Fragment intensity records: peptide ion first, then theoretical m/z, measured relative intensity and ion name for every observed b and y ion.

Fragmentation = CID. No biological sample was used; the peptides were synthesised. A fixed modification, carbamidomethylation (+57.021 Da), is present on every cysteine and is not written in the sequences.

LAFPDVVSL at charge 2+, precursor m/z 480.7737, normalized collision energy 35
  MZ 185.1284 INT 3 b2
  MZ 219.1339 INT 59 y2
  MZ 318.2024 INT 55 y3
  MZ 332.1969 INT 14 b3
  MZ 417.2708 INT 7 y4
  MZ 429.2496 INT 4 b4
  MZ 532.2977 INT 3 y5
  MZ 544.2766 INT 4 b5
  MZ 629.3505 INT 27 y6
  MZ 643.3450 INT 77 b6
  MZ 742.4134 INT 100 b7
  MZ 776.4189 INT 6 y7
  MZ 829.4454 INT 33 b8

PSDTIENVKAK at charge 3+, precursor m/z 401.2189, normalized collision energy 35
  MZ 147.1128 INT 5 y1
  MZ 185.0921 INT 9 b2
  MZ 218.1499 INT 11 y2
  MZ 223.1603 INT 3 y4++
  MZ 280.1818 INT 24 y5++
  MZ 300.1190 INT 23 b3
  MZ 344.7030 INT 19 y6++
  MZ 346.2449 INT 22 y3
  MZ 401.1667 INT 1 b4
  MZ 445.3133 INT 16 y4
  MZ 451.7689 INT 24 y8++
  MZ 509.2824 INT 44 y9++
  MZ 514.2507 INT 33 b5
  MZ 528.2720 INT 6 b10++
  MZ 552.7984 INT 100 y10++
  MZ 559.3562 INT 45 y5
  MZ 643.2933 INT 9 b6
  MZ 688.3988 INT 23 y6
  MZ 757.3363 INT 5 b7
  MZ 801.4828 INT 2 y7
  MZ 856.4047 INT 2 b8

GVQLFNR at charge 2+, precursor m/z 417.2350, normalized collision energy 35
  MZ 157.0972 INT 11 b2
  MZ 175.1190 INT 2 y1
  MZ 285.1557 INT 29 b3
  MZ 289.1619 INT 11 y2
  MZ 339.1901 INT 100 y5++
  MZ 388.7243 INT 2 y6++
  MZ 398.2398 INT 28 b4
  MZ 436.2303 INT 44 y3
  MZ 545.3082 INT 8 b5
  MZ 549.3143 INT 45 y4
  MZ 659.3511 INT 2 b6
  MZ 677.3729 INT 28 y5

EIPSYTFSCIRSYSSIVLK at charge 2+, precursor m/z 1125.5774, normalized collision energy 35
  MZ 359.2653 INT 3 y3
  MZ 472.3493 INT 1 y4
  MZ 559.3813 INT 4 y5
  MZ 646.4134 INT 4 y6
  MZ 663.3659 INT 3 y11++
  MZ 706.8820 INT 3 y12++
  MZ 721.3427 INT 2 b12++
  MZ 802.8743 INT 3 b13++
  MZ 809.4767 INT 6 y7
  MZ 830.9400 INT 4 y14++
  MZ 838.3981 INT 2 b7
  MZ 846.3903 INT 2 b14++
  MZ 889.9064 INT 7 b15++
  MZ 896.5088 INT 3 y8
  MZ 912.4717 INT 4 y15++
  MZ 925.4302 INT 3 b8
  MZ 946.4484 INT 6 b16++
  MZ 955.9877 INT 2 y16++
  MZ 995.9826 INT 14 b17++
  MZ 1004.5140 INT 100 y17++
  MZ 1052.6099 INT 10 y9
  MZ 1061.0560 INT 11 y18++
  MZ 1085.4608 INT 12 b9
  MZ 1165.6940 INT 4 y10
  MZ 1198.5449 INT 4 b10
  MZ 1325.7246 INT 4 y11
  MZ 1354.6460 INT 3 b11
  MZ 1412.7566 INT 7 y12
  MZ 1559.8251 INT 4 y13
  MZ 1604.7413 INT 4 b13
  MZ 1660.8727 INT 4 y14
  MZ 1691.7734 INT 2 b14
  MZ 1778.8054 INT 2 b15
  MZ 1891.8895 INT 6 b16
  MZ 1990.9579 INT 8 b17

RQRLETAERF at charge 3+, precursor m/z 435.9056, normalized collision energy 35
  MZ 166.0863 INT 6 y1
  MZ 221.1377 INT 23 b3++
  MZ 226.1186 INT 2 y3++
  MZ 277.6797 INT 8 b4++
  MZ 285.1670 INT 8 b2
  MZ 312.1610 INT 2 y5++
  MZ 322.1874 INT 38 y2
  MZ 342.2010 INT 50 b5++
  MZ 392.7249 INT 10 b6++
  MZ 428.2434 INT 21 b7++
  MZ 451.2299 INT 15 y3
  MZ 492.7647 INT 100 b8++
  MZ 511.2749 INT 6 y8++
  MZ 522.2671 INT 31 y4
  MZ 554.3521 INT 2 b4
  MZ 570.8152 INT 2 b9++
  MZ 575.3042 INT 29 y9++
  MZ 623.3148 INT 60 y5
  MZ 752.3574 INT 10 y6
  MZ 865.4414 INT 6 y7

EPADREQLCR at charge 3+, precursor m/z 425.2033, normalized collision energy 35
  MZ 175.1190 INT 2 y1
  MZ 224.6205 INT 4 y3++
  MZ 288.6497 INT 5 y4++
  MZ 335.1496 INT 15 y2
  MZ 349.6588 INT 20 b6++
  MZ 353.1711 INT 5 y5++
  MZ 413.1667 INT 100 b4
  MZ 431.2216 INT 15 y6++
  MZ 448.2337 INT 35 y3
  MZ 488.7351 INT 23 y7++
  MZ 524.2537 INT 27 y8++
  MZ 572.7800 INT 2 y9++
  MZ 576.2922 INT 11 y4
  MZ 705.3348 INT 2 y5

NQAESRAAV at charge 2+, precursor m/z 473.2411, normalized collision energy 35
  MZ 189.1234 INT 6 y2
  MZ 208.6344 INT 5 y4++
  MZ 243.1088 INT 41 b2
  MZ 260.1605 INT 2 y3
  MZ 314.1459 INT 15 b3
  MZ 343.6645 INT 2 b6++
  MZ 379.1830 INT 17 b7++
  MZ 414.7016 INT 100 b8++
  MZ 416.2616 INT 11 y4
  MZ 443.1885 INT 10 b4
  MZ 503.2936 INT 17 y5
  MZ 530.2205 INT 3 b5
  MZ 632.3362 INT 27 y6
  MZ 686.3217 INT 6 b6
  MZ 703.3734 INT 83 y7
  MZ 757.3588 INT 11 b7
  MZ 828.3959 INT 9 b8

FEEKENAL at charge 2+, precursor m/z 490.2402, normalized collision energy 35
  MZ 203.1390 INT 6 y2
  MZ 277.1183 INT 54 b2
  MZ 317.1819 INT 2 y3
  MZ 389.1743 INT 3 b6++
  MZ 406.1609 INT 19 b3
  MZ 416.7060 INT 30 y7++
  MZ 424.6929 INT 28 b7++
  MZ 446.2245 INT 5 y4
  MZ 534.2559 INT 2 b4
  MZ 574.3195 INT 14 y5
  MZ 663.2985 INT 4 b5
  MZ 703.3621 INT 100 y6
  MZ 777.3414 INT 10 b6
  MZ 832.4047 INT 9 y7
  MZ 848.3785 INT 42 b7

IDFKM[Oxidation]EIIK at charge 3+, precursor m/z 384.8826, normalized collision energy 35
  MZ 147.1128 INT 1 y1
  MZ 229.1183 INT 11 b2
  MZ 260.1969 INT 1 y2
  MZ 373.2809 INT 2 y3
  MZ 447.2255 INT 1 b7++
  MZ 462.7648 INT 53 y7++
  MZ 502.3235 INT 1 y4
  MZ 520.2783 INT 100 y8++
  MZ 649.3589 INT 1 y5

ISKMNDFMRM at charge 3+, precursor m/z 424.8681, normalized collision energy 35
  MZ 150.0583 INT 11 y1
  MZ 201.1234 INT 4 b2
  MZ 230.6330 INT 2 b4++
  MZ 292.6378 INT 10 y4++
  MZ 306.1594 INT 4 y2
  MZ 329.2183 INT 3 b3
  MZ 345.1680 INT 11 b6++
  MZ 350.1513 INT 7 y5++
  MZ 407.1727 INT 69 y6++
  MZ 418.7022 INT 23 b7++
  MZ 437.1999 INT 25 y3
  MZ 472.6930 INT 1 y7++
  MZ 536.7405 INT 32 y8++
  MZ 562.2730 INT 24 b9++
  MZ 574.3018 INT 2 b5
  MZ 580.2565 INT 100 y9++
  MZ 584.2683 INT 9 y4
  MZ 689.3287 INT 4 b6
  MZ 699.2953 INT 18 y5

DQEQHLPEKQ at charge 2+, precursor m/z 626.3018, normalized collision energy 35
  MZ 244.0928 INT 6 b2
  MZ 275.1714 INT 10 y2
  MZ 373.1354 INT 4 b3
  MZ 404.2140 INT 2 y3
  MZ 489.2198 INT 1 b8++
  MZ 501.1940 INT 75 b4
  MZ 504.7591 INT 3 y8++
  MZ 553.2673 INT 33 b9++
  MZ 568.7884 INT 37 y9++
  MZ 614.3508 INT 15 y5
  MZ 638.2529 INT 15 b5
  MZ 751.3369 INT 100 b6
  MZ 848.3897 INT 3 b7
  MZ 879.4683 INT 4 y7
  MZ 977.4323 INT 26 b8
  MZ 1008.5109 INT 6 y8
  MZ 1105.5272 INT 18 b9

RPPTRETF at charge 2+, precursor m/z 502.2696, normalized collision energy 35
  MZ 166.0863 INT 7 y1
  MZ 254.1611 INT 16 b2
  MZ 267.1339 INT 6 y2
  MZ 304.6850 INT 12 b5++
  MZ 351.2139 INT 3 b3
  MZ 369.2063 INT 27 b6++
  MZ 375.6927 INT 10 y6++
  MZ 419.7301 INT 48 b7++
  MZ 424.2191 INT 36 y7++
  MZ 452.2616 INT 7 b4
  MZ 552.2776 INT 1 y4
  MZ 608.3627 INT 3 b5
  MZ 653.3253 INT 2 y5
  MZ 750.3781 INT 33 y6
  MZ 847.4308 INT 100 y7

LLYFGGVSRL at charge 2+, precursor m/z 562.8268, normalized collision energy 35
  MZ 227.1754 INT 29 b2
  MZ 288.2030 INT 6 y2
  MZ 375.2350 INT 23 y3
  MZ 390.2387 INT 26 b3
  MZ 449.7427 INT 45 y8++
  MZ 474.3035 INT 13 y4
  MZ 497.2794 INT 45 b9++
  MZ 506.2847 INT 19 y9++
  MZ 531.3250 INT 29 y5
  MZ 537.3071 INT 16 b4
  MZ 588.3464 INT 81 y6
  MZ 594.3286 INT 10 b5
  MZ 651.3501 INT 3 b6
  MZ 735.4148 INT 61 y7
  MZ 750.4185 INT 16 b7
  MZ 837.4505 INT 3 b8
  MZ 898.4781 INT 100 y8
  MZ 1011.5622 INT 3 y9